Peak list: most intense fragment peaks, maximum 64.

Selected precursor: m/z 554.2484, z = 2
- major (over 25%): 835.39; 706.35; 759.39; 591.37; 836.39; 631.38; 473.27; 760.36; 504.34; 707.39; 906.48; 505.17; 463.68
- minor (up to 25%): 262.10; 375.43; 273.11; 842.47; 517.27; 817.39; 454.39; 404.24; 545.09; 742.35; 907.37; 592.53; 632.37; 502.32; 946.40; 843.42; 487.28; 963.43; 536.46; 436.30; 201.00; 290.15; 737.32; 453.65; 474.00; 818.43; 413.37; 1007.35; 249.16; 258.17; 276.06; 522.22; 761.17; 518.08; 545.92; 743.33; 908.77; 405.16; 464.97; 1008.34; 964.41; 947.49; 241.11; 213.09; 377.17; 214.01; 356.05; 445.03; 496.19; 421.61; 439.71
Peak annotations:
262.10 → y2
273.11 → b3
473.27 → y8-H2O^2
487.28 → y4-NH3
504.34 → y4
517.27 → b5
518.08 → b5 isotope
591.37 → y5
592.53 → y5 isotope
706.35 → y6
707.39 → y6 isotope
817.39 → y7-H2O
835.39 → y7
836.39 → y7 isotope
946.40 → y8-NH3
947.49 → y8-NH3 isotope
963.43 → y8
964.41 → y8 isotope
Shortlist:
- SGQEDSELSR [firm]
PTMs: none | Elemental formula: C42H70N14O21 | Theoretical neutral mass: 1106.4840 Da | Mass error: -1.6 ppm | Matched intensity: 45% | Bonds covered: 6 of 9 | Residues whose order the peaks leave open: S1-G2, E7-L8, S9-R10

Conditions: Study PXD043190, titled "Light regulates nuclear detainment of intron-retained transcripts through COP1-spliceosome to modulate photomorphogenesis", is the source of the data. Sample: Arabidopsis thaliana. The study asks how light and the E3 ligase COP1 control intron retention and nuclear detainment of intron-retained transcripts through the spliceosome during Arabidopsis seedling photomorphogenesis. For this proteomics part, tagged dominant cop1-6 suppressor proteins (DCS1–DCS6) were immunoprecipitated from overexpression lines, and co-purified proteins were identified to define the DCS interactomes and their links to the spliceosome. Sample conditions: genotype: DCS6 overexpression (YFP tag); treatment: immunoprecipitation bait DCS6 (YFP tag). The proteins had been digested by trypsin. The spectra come from Orbitrap Fusion, and fragmentation was by HCD. Fragment tolerance: 0.5 m/z.